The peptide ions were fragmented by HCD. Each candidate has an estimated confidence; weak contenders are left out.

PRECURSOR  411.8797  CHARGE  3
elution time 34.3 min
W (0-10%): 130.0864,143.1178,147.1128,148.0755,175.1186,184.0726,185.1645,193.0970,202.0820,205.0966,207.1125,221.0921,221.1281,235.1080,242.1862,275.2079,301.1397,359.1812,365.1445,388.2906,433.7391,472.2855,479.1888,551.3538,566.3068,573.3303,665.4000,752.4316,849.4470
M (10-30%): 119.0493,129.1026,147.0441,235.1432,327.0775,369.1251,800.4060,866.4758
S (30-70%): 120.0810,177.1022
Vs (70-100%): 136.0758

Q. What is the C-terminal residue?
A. Lysine (K)

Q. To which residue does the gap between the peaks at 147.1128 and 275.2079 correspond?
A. The two peaks differ by 128.0951; this matches lysine (K), residue mass 128.0950.

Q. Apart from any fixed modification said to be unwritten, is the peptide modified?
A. No, nothing to report.

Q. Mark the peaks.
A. 147.11: y1; 275.21: y2; 388.29: y3; 551.35: y4; 665.40: y5; 752.43: y6; 866.48: y7; 433.74: y7^2+; 221.09: b2; 129.10: y1-H2O; 130.09: y1-NH3; 849.45: y7-NH3; 193.10: a2; 177.10: GF-CO internal; 184.07: NS-H2O internal; 202.08: NS internal; 205.10: GF internal; 242.19: LK internal; 365.14: SNY internal; 479.19: NSNY internal; 120.08: imm(F); 136.08: imm(Y)

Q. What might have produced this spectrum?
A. YGFNSNYLKK, 0.99